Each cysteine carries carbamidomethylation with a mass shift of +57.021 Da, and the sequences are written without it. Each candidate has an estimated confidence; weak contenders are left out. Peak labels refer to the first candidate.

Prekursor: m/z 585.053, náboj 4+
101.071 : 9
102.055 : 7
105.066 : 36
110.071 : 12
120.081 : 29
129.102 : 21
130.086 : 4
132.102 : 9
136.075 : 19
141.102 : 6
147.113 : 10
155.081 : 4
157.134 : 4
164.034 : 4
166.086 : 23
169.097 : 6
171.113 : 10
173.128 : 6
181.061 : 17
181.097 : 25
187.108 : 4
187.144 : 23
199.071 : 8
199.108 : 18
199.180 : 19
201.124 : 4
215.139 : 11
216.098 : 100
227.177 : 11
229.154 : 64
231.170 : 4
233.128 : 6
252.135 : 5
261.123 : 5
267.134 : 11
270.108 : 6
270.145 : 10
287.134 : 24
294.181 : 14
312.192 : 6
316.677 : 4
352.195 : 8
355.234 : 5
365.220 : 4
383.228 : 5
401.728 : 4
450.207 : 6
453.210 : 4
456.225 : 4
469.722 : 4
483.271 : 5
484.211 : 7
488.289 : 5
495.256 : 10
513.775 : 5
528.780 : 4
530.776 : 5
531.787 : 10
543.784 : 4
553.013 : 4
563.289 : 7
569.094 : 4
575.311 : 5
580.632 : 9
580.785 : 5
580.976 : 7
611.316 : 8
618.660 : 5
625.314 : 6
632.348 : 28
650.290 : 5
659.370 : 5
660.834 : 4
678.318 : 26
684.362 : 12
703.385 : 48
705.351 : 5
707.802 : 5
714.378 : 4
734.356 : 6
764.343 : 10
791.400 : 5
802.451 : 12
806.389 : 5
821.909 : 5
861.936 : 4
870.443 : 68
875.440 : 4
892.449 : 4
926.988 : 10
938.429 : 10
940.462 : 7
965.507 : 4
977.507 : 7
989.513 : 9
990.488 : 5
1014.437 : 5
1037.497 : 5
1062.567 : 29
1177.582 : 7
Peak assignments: {"y1": 147.113, "y5": 488.289, "y7": 632.348, "y7++": 316.677, "y8": 703.385, "y8++": 352.195, "y9": 802.451, "y9++": 401.728, "y10": 965.507, "y11": 1062.567, "y11++": 531.787, "y12": 1177.582, "y14++": 714.378, "y17++": 821.909, "y18++": 870.443, "y18+++": 580.632, "y19++": 926.988, "y20++": 977.507, "y21+++": 684.362, "b2": 216.098, "b3": 287.134, "y1-H2O": 129.102, "y1-NH3": 130.086, "y2-NH3": 187.108, "y12-NH3++": 580.785, "y18-NH3++": 861.936, "b2-NH3": 199.071, "b3-NH3": 270.108, "b10-H2O": 892.449, "internal AP-CO": 141.102, "internal AP": 169.097, "internal VA": 171.113, "internal PT-H2O": 181.097, "internal TL-CO": 187.144, "internal PT": 199.108, "internal TL": 215.139, "internal PY-CO": 233.128, "internal APT-H2O": 252.135, "internal PY": 261.123, "internal APT": 270.145, "internal PTL-H2O": 294.181, "internal PTL": 312.192, "internal APTL": 383.228, "internal PSGAH": 450.207, "internal PSGAHL": 563.289, "immonium Q": 101.071, "immonium H": 110.071, "immonium Y": 136.075}
Plausible peptides:
* SQAPTLPSGAHLDPYVAGSGRAGK: 0.99
Modifications: none; Protein: Liprin-alpha-3 (PPFIA3, O75145); Neutral mass: 2336.183 Da; Order not shown by the fragments: S1-Q2, S8-A10, H11-L12, G18-S19, G20-G23

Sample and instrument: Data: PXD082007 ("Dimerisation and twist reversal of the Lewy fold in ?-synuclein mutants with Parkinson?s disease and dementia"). Sample origin: Homo sapiens. Sample conditions: material: brain; extract: sarkosyl-insoluble fraction; method: label-free LC-MS/MS, Q Exactive Plus. The protease used was trypsin. Fragmentation mode: HCD.